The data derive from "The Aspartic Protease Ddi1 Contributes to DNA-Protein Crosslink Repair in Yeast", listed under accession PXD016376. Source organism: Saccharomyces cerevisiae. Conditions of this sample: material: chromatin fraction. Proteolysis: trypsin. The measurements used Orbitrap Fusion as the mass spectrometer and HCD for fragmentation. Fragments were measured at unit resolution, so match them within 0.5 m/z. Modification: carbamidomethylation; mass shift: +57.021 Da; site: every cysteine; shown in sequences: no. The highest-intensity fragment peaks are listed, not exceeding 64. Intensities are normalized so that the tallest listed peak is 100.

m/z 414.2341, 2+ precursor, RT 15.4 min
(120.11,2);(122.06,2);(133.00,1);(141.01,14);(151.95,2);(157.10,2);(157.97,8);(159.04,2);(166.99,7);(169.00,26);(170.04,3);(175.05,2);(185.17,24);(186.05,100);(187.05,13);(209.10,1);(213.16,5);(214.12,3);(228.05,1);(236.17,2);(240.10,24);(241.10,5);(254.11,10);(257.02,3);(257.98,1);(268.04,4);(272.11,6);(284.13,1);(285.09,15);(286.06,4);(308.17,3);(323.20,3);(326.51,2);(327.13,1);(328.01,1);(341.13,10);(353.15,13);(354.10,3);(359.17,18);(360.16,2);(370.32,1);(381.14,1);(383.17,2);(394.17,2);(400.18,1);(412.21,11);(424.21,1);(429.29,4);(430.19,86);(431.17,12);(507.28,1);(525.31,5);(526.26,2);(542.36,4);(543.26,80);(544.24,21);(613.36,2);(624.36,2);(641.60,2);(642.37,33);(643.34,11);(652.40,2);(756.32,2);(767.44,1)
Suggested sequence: ANVLASSR(+10) (prob. 99%)
PTMs: a heavy SILAC label on R8; Elemental formula: C27[13C]6H60N8[15N]4O12; Calculated monoisotopic mass: 826.4536 Da; Backbone bonds with an ion: 6 of 7; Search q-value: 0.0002; Source protein: 3-isopropylmalate dehydrogenase (LEU2, P04173); Taxon: Saccharomyces cerevisiae; Order taken from the database: A1-N2
Fragment assignments: 157.97 is a2, 169.00 is b2-NH3, 185.17 is y1, 186.05 is b2, 254.11 is y2-H2O, 268.04 is b3-NH3, 272.11 is y2, 285.09 is b3, 341.13 is y3-H2O, 359.17 is y3, 360.16 is y3 13C, 412.21 is y4-H2O, 430.19 is y4, 431.17 is y4 13C, 525.31 is y5-H2O, 543.26 is y5, 544.24 is y5 13C, 642.37 is y6, 643.34 is b7